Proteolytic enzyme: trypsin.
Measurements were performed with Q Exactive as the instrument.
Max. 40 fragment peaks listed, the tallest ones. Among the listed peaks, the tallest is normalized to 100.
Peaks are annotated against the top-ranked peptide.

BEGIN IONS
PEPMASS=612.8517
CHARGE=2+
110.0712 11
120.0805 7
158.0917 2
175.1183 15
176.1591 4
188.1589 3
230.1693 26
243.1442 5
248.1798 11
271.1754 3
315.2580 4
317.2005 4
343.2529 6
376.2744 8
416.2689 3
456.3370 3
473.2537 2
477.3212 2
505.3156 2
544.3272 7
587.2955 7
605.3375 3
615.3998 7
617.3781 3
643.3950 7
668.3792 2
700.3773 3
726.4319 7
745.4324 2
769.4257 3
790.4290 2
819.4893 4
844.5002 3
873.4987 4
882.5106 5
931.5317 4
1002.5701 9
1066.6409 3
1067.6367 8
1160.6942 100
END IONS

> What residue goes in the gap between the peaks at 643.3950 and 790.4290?
The separation is 147.0340, consistent with methionine (M) with oxidation at residue mass 147.0354.

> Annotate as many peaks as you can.
y1+ +R = 175.1183, b1+ +[+229.1629]-S = 317.2005, b2+ +V = 416.2689, b3+ +Q = 544.3272, b4+ +V = 643.3950, b5+ +M[+15.9949] = 790.4290, y1-NH3+ = 158.0917, y2-NH3+ = 271.1754, y5-CH4SO+ = 617.3781, y6-CH4SO+ = 745.4324, y7-CH4SO+ = 844.5002, b5-CH4SO+ = 726.4319, b6-CH4SO+ = 873.4987, a4+ = 615.3998, imm. F = 120.0805, cleaved tag = 230.1693

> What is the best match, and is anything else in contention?
* [+229.1629]-SVQVM[+15.9949]FIR | very strong, 99%